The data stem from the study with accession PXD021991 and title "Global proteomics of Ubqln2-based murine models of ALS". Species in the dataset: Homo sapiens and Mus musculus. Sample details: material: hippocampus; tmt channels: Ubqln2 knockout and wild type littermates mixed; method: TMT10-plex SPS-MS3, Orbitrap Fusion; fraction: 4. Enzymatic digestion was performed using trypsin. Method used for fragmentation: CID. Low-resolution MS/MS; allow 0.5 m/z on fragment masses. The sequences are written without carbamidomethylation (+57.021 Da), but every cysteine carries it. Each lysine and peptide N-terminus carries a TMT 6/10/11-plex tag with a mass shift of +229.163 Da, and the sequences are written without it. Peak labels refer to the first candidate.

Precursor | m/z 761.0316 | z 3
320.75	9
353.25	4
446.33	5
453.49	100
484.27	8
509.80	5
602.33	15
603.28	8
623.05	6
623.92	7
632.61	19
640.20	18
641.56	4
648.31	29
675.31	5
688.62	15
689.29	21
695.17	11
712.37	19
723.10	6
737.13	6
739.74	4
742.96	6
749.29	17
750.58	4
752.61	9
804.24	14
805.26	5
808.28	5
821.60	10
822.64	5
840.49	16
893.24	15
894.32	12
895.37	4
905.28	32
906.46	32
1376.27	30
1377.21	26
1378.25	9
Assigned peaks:
y(4)	446.33
y(6) +PP	640.20
y(6)^2	320.75
y(8) +PA	808.28
y(9) +P	905.28
y(9)^2	453.49
y(10)^2 +L	509.80
y(14)^2	695.17
b(5)	893.24
b(9)^2	632.61
b(10) +L	1376.27
b(10)^2	689.29
b(11)^2 +P	737.13
b(13)^2 +PA	821.60
b(10) 13C	1377.21
Interpretation: DCCVEPGSELPPAPPPSSR [0.90]
Mods: only the fixed ones
Species: Mus musculus
Observed mass: 2280.073 Da
Order taken from the database: D1-E5, P6-E9, P12-A13, P16-R19